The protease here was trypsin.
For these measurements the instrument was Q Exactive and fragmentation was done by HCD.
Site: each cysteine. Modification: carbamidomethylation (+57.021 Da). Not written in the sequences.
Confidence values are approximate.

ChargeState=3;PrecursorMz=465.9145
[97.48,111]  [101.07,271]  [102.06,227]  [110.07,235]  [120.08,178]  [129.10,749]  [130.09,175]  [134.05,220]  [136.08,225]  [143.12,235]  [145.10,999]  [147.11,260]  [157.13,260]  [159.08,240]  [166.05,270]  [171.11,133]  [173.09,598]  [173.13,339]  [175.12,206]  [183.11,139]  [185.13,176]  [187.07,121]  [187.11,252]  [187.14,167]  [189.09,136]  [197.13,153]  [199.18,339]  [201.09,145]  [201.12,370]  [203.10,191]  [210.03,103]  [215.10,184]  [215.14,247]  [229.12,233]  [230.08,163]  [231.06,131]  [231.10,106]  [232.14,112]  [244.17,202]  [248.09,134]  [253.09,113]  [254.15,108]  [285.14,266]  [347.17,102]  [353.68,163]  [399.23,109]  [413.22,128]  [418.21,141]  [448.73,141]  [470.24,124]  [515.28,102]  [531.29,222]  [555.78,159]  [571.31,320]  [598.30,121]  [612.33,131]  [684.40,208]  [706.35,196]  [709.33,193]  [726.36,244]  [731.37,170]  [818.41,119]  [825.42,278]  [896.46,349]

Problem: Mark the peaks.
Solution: 147.11 y1 +K, 413.22 y3 +HE, 470.24 y4 +G, 598.30 y5 +Q, 726.36 y6 +Q, 825.42 y7 +V, 896.46 y8 +A, 448.73 y8^2+, 555.78 y10^2+ +DV, 612.33 y11^2+ +I, 173.09 b2 +TA, 571.31 b6, 129.10 y1-H2O, 130.09 y1-NH3, 709.33 y6-NH3, 145.10 a2, 399.23 int. AIDV, 101.07 imm. Q, 102.06 imm. E, 110.07 imm. H

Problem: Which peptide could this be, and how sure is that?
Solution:
1. TAIDVAVQQGHEK: very high

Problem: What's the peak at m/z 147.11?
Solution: The ion y1 accounts for m/z 147.11: the last residue (K), charge 1+.